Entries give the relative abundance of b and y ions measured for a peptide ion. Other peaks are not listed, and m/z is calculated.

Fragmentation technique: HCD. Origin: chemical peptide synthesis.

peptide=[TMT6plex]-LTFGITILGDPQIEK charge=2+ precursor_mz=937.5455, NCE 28
	(147.113 5) [y1]
	(276.155 10) [y2]
	(343.254 21) [b1]
	(389.239 15) [y3]
	(444.302 9) [b2]
	(517.298 2) [y4]
	(591.370 7) [b3]
	(614.351 89) [y5]
	(648.392 10) [b4]
	(729.378 3) [y6]
	(761.476 18) [b5]
	(786.399 6) [y7]
	(862.524 21) [b6]
	(899.483 5) [y8]
	(975.608 24) [b7]
	(1012.567 1) [y9]
	(1088.692 22) [b8]
	(1113.615 4) [y10]
	(1145.713 8) [b9]
	(1260.740 100) [b10]
	(1283.721 3) [y12]
	(1430.789 2) [y13]
	(1485.851 7) [b12]
	(1531.837 4) [y14]
	(1598.936 2) [b13]
	(1727.978 2) [b14]

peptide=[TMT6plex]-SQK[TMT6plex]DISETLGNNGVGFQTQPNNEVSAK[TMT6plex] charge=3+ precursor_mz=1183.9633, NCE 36
	(317.202 3) [b1]
	(376.276 32) [y1]
	(445.261 3) [b2]
	(447.313 17) [y2]
	(459.276 16) [b4^2]
	(515.818 2) [b5^2]
	(534.345 48) [y3]
	(544.301 7) [y8^2]
	(559.335 3) [b6^2]
	(623.856 12) [b7^2]
	(633.413 25) [y4]
	(674.380 20) [b8^2]
	(730.922 11) [b9^2]
	(759.432 11) [b10^2]
	(762.456 12) [y5]
	(816.454 16) [b11^2]
	(873.475 18) [b12^2]
	(874.462 4) [y14^2]
	(876.499 13) [y6]
	(901.986 32) [b13^2]
	(902.973 10) [y15^2]
	(917.546 23) [b4]
	(951.520 13) [b14^2]
	(980.031 17) [b15^2]
	(990.542 8) [y7]
	(1030.630 7) [b5]
	(1053.565 10) [b16^2]
	(1087.594 100) [y8]
	(1152.593 9) [y20^2]
	(1168.118 4) [b18^2]
	(1215.653 7) [y9]
	(1246.704 12) [b7]
	(1316.701 12) [y10]
	(1347.752 8) [b8]
	(1444.759 3) [y11]
	(1460.836 7) [b9]
	(1517.858 6) [b10]
	(1631.901 5) [b11]
	(1648.849 5) [y13]

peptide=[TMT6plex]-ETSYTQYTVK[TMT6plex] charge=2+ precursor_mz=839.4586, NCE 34
	(359.213 56) [b1]
	(376.276 100) [y1]
	(460.260 28) [b2]
	(475.344 32) [y2]
	(547.292 30) [b3]
	(576.392 49) [y3]
	(710.356 35) [b4]
	(739.455 40) [y4]
	(811.404 32) [b5]
	(867.514 22) [y5]
	(939.462 39) [b6]
	(968.561 28) [y6]
	(1102.525 26) [b7]
	(1131.625 11) [y7]
	(1203.573 23) [b8]
	(1218.657 15) [y8]
	(1302.641 17) [b9]
	(1319.704 21) [y9]

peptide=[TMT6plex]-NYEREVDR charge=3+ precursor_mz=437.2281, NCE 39
	(175.119 100) [y1]
	(290.146 15) [y2]
	(337.683 8) [y5^2]
	(344.213 62) [b1]
	(389.214 21) [y3]
	(396.714 11) [b4^2]
	(402.204 3) [y6^2]
	(461.235 10) [b5^2]
	(483.736 4) [y7^2]
	(507.276 33) [b2]
	(510.769 2) [b6^2]
	(518.257 25) [y4]
	(568.283 9) [b7^2]
	(636.319 15) [b3]

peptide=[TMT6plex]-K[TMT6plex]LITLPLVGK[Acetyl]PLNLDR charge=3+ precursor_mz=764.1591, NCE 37
	(175.119 25) [y1]
	(350.760 30) [b2^2]
	(407.302 51) [b3^2]
	(457.826 96) [b4^2]
	(514.368 100) [b5^2]
	(562.894 26) [b6^2]
	(619.436 55) [b7^2]
	(632.375 8) [y11^2]
	(668.970 17) [b8^2]
	(697.481 13) [b9^2]
	(727.410 58) [y6]
	(782.534 11) [b10^2]
	(914.644 24) [b4]
	(954.537 55) [y8]
	(1027.728 27) [b5]
	(1053.605 23) [y9]
	(1263.742 58) [y11]
	(1477.874 9) [y13]